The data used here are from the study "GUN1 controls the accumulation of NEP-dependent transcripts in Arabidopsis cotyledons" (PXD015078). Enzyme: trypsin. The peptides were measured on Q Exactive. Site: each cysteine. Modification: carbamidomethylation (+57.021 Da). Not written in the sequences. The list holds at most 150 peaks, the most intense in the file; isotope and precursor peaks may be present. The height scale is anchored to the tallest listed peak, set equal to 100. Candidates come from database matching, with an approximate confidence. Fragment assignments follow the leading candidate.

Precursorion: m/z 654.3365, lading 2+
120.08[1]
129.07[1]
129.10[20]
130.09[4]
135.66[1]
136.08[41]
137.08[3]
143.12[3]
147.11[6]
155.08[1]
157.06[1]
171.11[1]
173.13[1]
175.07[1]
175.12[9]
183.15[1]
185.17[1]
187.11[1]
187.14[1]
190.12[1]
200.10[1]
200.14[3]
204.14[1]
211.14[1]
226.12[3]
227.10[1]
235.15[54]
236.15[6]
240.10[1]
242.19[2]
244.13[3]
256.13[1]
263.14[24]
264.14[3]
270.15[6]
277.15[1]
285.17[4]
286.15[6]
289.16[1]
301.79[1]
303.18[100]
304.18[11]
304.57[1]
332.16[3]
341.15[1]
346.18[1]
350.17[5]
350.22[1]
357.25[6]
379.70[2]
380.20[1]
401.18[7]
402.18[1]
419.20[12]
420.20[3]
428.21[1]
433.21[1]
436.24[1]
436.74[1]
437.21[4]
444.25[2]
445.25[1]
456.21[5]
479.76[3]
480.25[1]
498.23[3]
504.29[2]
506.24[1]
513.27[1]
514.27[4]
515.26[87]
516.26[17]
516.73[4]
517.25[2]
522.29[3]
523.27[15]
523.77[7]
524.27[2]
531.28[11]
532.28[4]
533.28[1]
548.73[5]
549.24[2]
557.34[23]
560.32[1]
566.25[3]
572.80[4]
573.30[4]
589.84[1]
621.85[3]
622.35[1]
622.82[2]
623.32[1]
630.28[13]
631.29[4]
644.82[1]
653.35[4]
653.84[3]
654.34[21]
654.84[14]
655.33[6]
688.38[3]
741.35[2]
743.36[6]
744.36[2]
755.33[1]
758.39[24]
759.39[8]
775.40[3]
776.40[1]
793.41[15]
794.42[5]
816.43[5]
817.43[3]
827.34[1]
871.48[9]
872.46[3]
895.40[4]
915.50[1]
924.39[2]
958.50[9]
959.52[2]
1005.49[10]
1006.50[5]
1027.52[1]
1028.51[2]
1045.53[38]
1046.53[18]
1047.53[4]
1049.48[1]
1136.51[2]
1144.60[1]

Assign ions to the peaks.
175.12 is y1+ +R, 303.18 is y2+ +Q, 515.26 is y4+ +PD, 630.28 is y5+ +D, 758.39 is y6+ +K, 379.70 is y6++, 436.24 is y7++ +I, 958.50 is y8+ +S, 479.76 is y8++, 1045.53 is y9+ +S, 523.27 is y9++, 1144.60 is y10+ +V, 572.80 is y10++, 263.14 is b2+ +YV, 350.17 is b3+ +S, 437.21 is b4+ +S, 793.41 is b7+ +IKD, 1005.49 is b9+ +PD, 285.17 is y2-H2O+, 286.15 is y2-NH3+, 498.23 is y4-NH3+, 741.35 is y6-NH3+, 1027.52 is y9-H2O+, 1028.51 is y9-NH3+, 514.27 is y9-H2O++, 332.16 is b3-H2O+, 419.20 is b4-H2O+, 775.40 is b7-H2O+, 872.46 is b8-H2O+, 235.15 is a2+, 654.34 is precursor++, 157.06 is int. SS-H2O, 175.07 is int. SS, 187.11 is int. VS, 242.19 is int. IK, 244.13 is int. KD, 341.15 is int. PDQ, 444.25 is int. SIKD, 456.21 is int. KDPD, 136.08 is imm(Y), 137.08 is imm(Y) 13C, 236.15 is a2+ 13C, 264.14 is b2+ 13C, 304.18 is y2+ 13C, 380.20 is y6++ 13C, 420.20 is b4-H2O+ 13C, 436.74 is y7++ 13C, 445.25 is int. SIKD 13C, 480.25 is y8++ 13C, 516.26 is y4+ 13C, 523.77 is y9++ 13C, 524.27 is y9++ 13C2, 573.30 is y10++ 13C, 631.29 is y5+ 13C, 654.84 is precursor++ 13C, 759.39 is y6+ 13C, 776.40 is b7-H2O+ 13C, 1006.50 is b9+ 13C, 1046.53 is y9+ 13C, 1047.53 is y9+ 13C2

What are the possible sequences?
YVSSIKDPDQR [0.99]

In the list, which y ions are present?
y1, y2, y4, y5, y6, y7, y8, y9 and y10.

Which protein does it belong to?
Acyl-coenzyme A oxidase 3, peroxisomal (ACX3, P0CZ23), residues 314 to 324 (shared; other genes: 6).

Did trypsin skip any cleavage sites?
1 skipped, after K6.

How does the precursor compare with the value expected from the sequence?
The calculated m/z is 654.3331, so the error is +5.1 ppm.